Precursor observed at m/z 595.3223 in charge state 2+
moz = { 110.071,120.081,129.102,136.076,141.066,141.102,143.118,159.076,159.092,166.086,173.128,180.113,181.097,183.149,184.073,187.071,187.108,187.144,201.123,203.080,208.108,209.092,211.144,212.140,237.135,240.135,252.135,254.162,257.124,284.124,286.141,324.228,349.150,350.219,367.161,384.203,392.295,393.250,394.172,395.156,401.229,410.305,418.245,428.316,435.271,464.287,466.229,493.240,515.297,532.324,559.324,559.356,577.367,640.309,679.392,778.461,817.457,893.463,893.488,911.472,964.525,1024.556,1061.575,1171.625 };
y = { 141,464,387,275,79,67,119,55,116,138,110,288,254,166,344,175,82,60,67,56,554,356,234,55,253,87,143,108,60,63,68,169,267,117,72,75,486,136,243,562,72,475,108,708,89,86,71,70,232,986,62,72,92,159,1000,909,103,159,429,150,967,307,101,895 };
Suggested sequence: QPADVFPRLF [high, 99%]
Molecular formula: C57H84N14O14; Calculated monoisotopic mass: 1188.6291 Da; Mass error: +0.8 ppm; Cleavages seen: 9 of 9; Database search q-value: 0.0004; Neutral mass: 1188.630 Da
Identified fragments: imm F 120.081, int AD-28 159.076, y1 166.086, int AD 187.071, b2-18 208.108, b2-17 209.092, int PR 254.162, int PAD 284.124, int ADV 286.141, b4-18 394.172, b4-17 395.156, int FPR 401.229, y3-17 418.245, y3 435.271, b5-18 493.240, y4-17 515.297, y4 532.324, b6-18 640.309, y5 679.392, y6 778.461, b8-18 893.463, y7 893.488, b8 911.472, y8 964.525, b9 1024.556, y9 1061.575

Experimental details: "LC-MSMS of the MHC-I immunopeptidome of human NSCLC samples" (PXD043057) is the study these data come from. organism=Homo sapiens. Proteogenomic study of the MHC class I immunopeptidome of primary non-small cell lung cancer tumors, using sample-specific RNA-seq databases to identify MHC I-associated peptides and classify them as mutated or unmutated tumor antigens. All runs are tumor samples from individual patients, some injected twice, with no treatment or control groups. Recorded for this sample: material: lung tumor tissue; clinical group: non-small cell lung carcinoma; extract: MHC class I immunoprecipitation (W6/32), eluted peptides. Data were acquired on peptides that had not been treated with a protease. Mass spectrometer used: orbitrap.